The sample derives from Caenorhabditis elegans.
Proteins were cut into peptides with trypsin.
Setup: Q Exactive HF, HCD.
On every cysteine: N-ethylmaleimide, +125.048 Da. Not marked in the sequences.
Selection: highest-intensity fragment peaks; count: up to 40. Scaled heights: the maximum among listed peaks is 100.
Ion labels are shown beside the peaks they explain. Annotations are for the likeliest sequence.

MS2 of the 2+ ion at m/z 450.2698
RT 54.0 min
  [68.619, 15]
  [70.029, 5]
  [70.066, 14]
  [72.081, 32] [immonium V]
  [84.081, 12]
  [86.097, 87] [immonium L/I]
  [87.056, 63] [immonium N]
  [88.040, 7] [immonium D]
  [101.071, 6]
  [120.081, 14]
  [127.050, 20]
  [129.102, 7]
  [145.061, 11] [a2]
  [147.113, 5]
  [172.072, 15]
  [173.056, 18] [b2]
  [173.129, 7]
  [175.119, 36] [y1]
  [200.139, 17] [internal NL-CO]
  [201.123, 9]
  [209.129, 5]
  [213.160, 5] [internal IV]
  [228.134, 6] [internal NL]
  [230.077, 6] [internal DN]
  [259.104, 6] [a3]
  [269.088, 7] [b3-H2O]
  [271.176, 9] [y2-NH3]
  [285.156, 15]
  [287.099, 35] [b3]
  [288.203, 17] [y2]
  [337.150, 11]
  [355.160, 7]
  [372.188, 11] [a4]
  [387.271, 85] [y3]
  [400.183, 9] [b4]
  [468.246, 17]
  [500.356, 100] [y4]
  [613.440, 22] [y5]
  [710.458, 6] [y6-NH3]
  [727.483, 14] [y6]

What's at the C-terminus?
R (arginine).

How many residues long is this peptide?
It contains 8 residues.

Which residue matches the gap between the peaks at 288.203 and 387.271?
The difference is 99.068, which corresponds to valine (V), residue mass 99.068.

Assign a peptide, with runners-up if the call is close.
GDNLIVIR
Certainty: 0.99

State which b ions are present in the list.
b2, b3 and b4.

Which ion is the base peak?
The ion y4 gives the peak at m/z 500.356; it corresponds to the last 4 residues (IVIR), charge 1+.

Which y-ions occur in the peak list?
y1, y2, y3, y4, y5 and y6.